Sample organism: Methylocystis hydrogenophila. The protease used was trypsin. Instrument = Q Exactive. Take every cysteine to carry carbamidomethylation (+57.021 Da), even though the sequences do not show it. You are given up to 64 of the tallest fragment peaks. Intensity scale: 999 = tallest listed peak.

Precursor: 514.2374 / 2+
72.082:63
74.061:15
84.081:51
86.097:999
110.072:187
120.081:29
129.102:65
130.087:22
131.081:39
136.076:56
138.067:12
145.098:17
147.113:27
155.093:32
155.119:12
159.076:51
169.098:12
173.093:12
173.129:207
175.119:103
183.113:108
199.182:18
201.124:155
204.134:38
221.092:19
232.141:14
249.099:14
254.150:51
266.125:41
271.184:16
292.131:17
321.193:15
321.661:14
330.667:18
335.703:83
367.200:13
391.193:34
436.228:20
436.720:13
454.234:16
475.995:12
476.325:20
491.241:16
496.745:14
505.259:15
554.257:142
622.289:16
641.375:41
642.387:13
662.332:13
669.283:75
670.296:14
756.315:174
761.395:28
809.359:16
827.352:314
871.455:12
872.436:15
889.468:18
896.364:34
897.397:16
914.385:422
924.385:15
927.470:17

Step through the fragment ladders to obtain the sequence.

Precursor neutral mass is 1026.460 Da (m/z 514.2374, charge state 2+).

y series read C-terminus first; origin at water plus a proton (19.018):
y1 175.119: +156.101 = R
y3 391.193: +216.074 = possibly D + T, or E + S
y4 554.257: +163.064 = Y
y5 669.283: +115.026 = D
y6 756.315: +87.032 = S
y7 827.352: +71.037 = A
y8 914.385: +87.033 = S
Last y -> MH+ (whole peptide): 113.08 = L/I

What the steps support is LSASDY(216.074 Da)R; they leave the rest open. I and L are not distinguished.

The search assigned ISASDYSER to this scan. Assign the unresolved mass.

SE accounts for the 216.074 gap (calc. 216.075).
Its calculated mass is 1026.462 Da, and the precursor gives 1026.460.

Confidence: 99%
Annotation:
- imm. L/I, 86.10
- int(SA-CO), 131.08
- imm. Y, 136.08
- int(SA), 159.08
- a2, 173.13
- y1, 175.12
- b2-H2O, 183.11
- b2, 201.12
- b3-H2O, 254.15
- y3, 391.19
- y4, 554.26
- y5, 669.28
- y6, 756.32
- y7, 827.35
- y8, 914.39